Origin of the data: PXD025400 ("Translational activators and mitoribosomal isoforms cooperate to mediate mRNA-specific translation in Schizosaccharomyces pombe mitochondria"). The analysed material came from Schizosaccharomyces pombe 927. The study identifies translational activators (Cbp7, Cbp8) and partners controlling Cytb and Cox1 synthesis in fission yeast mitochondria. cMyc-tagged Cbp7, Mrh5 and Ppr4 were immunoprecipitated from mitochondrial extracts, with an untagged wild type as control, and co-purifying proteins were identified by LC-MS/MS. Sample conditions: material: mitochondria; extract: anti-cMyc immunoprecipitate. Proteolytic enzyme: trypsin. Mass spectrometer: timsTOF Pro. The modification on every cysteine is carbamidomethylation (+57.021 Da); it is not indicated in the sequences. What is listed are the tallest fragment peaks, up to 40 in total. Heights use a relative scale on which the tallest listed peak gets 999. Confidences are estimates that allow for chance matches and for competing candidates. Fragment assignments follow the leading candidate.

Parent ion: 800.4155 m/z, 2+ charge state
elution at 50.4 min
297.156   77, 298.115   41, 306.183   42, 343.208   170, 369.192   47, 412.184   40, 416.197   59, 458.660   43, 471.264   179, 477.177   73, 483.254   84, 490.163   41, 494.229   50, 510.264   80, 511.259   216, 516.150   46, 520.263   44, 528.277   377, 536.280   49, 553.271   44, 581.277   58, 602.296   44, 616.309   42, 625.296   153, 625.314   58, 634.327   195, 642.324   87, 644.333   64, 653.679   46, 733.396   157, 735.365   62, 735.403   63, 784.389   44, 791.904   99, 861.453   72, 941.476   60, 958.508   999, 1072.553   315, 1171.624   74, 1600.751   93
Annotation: y3 +PAR 343.21, y4 +Q 471.26, y5 +Y 634.33, y6 +V 733.40, y7 +Q 861.45, y8 +P 958.51, y9 +N 1072.55, y10 +V 1171.62, b5 528.28, b6 +N 642.32, y8-17 941.48, y13-17(2+) 735.37, b3-18 297.16, b4-17 412.18, b5-18 510.26, b6-17 625.30, p-17(2+) 791.90, internal PQVYQ 616.31
Putative IDs:
  LSNNVNPQVYQPAR	99%
Mods: none
Molecular formula: C69H110N22O22
Calculated mass: 1598.8165 Da
Bonds covered: 8 of 13
From protein: Uncharacterized protein C630.12 (SPAC630.12, Q9UUH0)
Location: 182-195
Order not fixed by the main ion series: L1-N4, P12-R14